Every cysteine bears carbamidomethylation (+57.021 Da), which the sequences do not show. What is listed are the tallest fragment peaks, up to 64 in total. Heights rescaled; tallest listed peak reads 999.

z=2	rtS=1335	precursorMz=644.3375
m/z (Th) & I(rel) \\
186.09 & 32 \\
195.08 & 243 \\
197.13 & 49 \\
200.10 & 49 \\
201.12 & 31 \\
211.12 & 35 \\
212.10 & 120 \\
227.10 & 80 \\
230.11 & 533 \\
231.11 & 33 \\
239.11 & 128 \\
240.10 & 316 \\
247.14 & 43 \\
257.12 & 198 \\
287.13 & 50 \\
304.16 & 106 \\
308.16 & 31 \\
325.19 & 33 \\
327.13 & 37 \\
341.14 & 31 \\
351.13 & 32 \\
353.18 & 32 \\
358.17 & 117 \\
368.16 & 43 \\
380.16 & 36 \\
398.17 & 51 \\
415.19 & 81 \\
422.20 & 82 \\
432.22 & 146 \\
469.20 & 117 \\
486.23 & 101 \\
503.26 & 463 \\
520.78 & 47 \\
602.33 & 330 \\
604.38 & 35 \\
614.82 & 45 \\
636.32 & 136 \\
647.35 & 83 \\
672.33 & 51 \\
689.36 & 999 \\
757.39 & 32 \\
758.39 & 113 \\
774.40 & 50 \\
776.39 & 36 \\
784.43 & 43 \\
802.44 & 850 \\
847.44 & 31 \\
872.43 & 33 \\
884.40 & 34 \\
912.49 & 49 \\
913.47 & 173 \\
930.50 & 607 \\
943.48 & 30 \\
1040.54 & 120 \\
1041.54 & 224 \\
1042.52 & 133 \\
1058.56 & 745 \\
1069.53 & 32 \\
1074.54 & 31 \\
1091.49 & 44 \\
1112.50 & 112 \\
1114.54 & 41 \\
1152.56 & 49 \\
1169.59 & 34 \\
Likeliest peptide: TQQQLSVAQER
Confidence: 99%
Lower-ranked matches: -
Modified residues: none | Monoisotopic mass: 1286.6579 Da | Error: +2.0 ppm | Share of listed intensity explained: 72% | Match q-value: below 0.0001 | Source protein: Flagellum transition zone component (LMXM_36_6220, E9AU57) | Residues: 495-505 | Taxon: Leishmania mexicana
Peak assignments: y2 304.16, y3 432.22, y4 503.26, y5 602.33, y6 689.36, y7 802.44, y8 930.50, y9 1058.56, b2 230.11, b3 358.17, b4 486.23, y2-NH3 287.13, y3-NH3 415.19, y6-NH3 672.33, y7-H2O 784.43, y8-H2O 912.49, y8-NH3 913.47, y9-H2O 1040.54, y9-NH3 1041.54, y9-H2O++ 520.78, y10-NH3 1169.59, b2-H2O 212.10, b3-NH3 341.14, b4-NH3 469.20, internal AQ 200.10, internal LS 201.12, internal QQ 257.12

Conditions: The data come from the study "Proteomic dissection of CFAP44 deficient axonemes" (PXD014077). The sample originates from Leishmania mexicana MHOM/GT/2001/U1103. Sample details: strain: MHOM/GT/2001/U1103 Cas9 T7; material: flagellar skeletons (axonemes) of promastigotes; genotype: parental (Cas9 T7); extract: detergent- and salt-insoluble flagellar skeleton fraction. Digest: trypsin. Mass spectrometer Q Exactive, fragmentation HCD.